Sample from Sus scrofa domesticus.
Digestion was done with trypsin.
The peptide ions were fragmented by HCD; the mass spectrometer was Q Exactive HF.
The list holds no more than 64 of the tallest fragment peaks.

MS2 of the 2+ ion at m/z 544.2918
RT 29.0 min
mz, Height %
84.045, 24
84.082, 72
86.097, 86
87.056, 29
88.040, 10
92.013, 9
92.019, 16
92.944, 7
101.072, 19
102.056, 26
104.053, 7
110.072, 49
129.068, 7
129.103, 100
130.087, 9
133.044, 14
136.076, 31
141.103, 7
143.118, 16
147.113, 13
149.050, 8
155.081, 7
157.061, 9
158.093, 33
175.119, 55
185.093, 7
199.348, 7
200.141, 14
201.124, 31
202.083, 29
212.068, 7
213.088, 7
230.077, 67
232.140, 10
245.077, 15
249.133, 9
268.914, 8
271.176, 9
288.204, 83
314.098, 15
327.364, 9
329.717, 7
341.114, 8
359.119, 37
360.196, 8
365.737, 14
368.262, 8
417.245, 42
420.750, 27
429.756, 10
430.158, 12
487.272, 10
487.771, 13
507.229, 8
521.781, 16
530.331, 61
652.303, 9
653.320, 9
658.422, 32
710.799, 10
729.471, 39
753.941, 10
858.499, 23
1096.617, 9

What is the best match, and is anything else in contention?
[Carbamidomethyl]-GDEAKLEIR, probability 0.90

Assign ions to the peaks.
immonium L/I 86.10; y2 288.20; immonium K-NH3 84.08; b2 230.08; y4 530.33; y1 175.12; y3 417.25; y6 729.47; b3 359.12; y1-NH3 158.09; y5 658.42; a2 202.08; a1 87.06; y7-H2O^2+ 420.75; immonium E 102.06; immonium E-H2O 84.05; y7 858.50; internal DE 245.08; internal AK 200.14; b4 430.16; y7^2+ 429.76; immonium D 88.04; y8^2+ 487.27; y2-NH3 271.18; b6-H2O 653.32; b3-H2O 341.11; y5^2+ 329.72; b2-H2O 212.07

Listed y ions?
y1, y2, y3, y4, y5, y6, y7 and y8.

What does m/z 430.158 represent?
Ion: b4. m/z: 430.158. Corresponds to the first 4 residues (GDEA), charge 1+.

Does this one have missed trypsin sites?
The number of missed sites is 1: after K5.